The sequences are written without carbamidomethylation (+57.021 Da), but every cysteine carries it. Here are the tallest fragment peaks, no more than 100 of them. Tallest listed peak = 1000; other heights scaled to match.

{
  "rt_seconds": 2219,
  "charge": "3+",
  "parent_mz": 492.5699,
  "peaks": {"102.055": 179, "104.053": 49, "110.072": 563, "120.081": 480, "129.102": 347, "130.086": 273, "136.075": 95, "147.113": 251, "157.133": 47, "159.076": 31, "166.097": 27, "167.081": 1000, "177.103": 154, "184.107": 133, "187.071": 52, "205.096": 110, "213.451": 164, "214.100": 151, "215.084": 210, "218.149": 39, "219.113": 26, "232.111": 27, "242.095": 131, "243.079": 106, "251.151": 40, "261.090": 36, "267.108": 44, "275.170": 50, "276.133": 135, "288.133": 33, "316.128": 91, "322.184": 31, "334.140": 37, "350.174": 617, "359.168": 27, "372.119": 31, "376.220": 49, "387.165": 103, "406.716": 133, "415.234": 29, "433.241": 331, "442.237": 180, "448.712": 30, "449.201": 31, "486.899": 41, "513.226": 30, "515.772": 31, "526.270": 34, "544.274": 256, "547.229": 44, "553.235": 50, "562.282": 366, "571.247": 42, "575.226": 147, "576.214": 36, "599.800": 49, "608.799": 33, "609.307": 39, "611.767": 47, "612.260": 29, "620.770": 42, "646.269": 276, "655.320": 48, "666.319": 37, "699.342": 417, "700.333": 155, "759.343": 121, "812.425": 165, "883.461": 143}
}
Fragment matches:
147.113 → y1
218.149 → y2
275.170 → y3
376.220 → y4
433.241 → y5
562.282 → y6
699.342 → y7
350.174 → y7++
812.425 → y8
406.716 → y8++
883.461 → y9
442.237 → y9++
515.772 → y10++
544.274 → y11++
608.799 → y12++
129.102 → y1-H2O
130.086 → y1-NH3
415.234 → y5-H2O
599.800 → y12-H2O++
242.095 → b2-H2O
243.079 → b2-NH3
372.119 → b3-NH3
575.226 → b5-H2O
576.214 → b5-NH3
646.269 → b6-H2O
759.343 → b7-H2O
448.712 → b8-H2O++
449.201 → b8-NH3++
513.226 → b9-H2O++
620.770 → b12-H2O++
232.111 → a2
486.899 → prec-NH3+++
159.076 → internal-GT
177.103 → internal-GF-CO
187.071 → internal-EG
205.096 → internal-GF
219.113 → internal-FA
251.151 → internal-LH
261.090 → internal-ME
267.108 → internal-HE
276.133 → internal-GFA
316.128 → internal-EGF-H2O
322.184 → internal-ALH
334.140 → internal-EGF
102.055 → imm(E)
104.053 → imm(M)
110.072 → imm(H)
120.081 → imm(F)
ID: QMEGFALHEGTGAK
Posterior probability: 99%
Lower-ranked matches: nothing close
Modified residues: none | Formula: C63H98N18O21S | Mass error: +0.3 ppm | Intensity explained: 73% | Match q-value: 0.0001 | Observed mass: 1474.688 Da

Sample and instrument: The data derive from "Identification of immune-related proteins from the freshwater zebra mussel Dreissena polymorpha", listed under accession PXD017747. This sample is of Dreissena polymorpha origin. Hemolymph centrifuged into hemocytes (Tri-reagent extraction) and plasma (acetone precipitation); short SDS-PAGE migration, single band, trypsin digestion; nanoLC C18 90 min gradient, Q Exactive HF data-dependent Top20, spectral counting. Proteins were cut into peptides with trypsin. The instrument used was Q Exactive HF.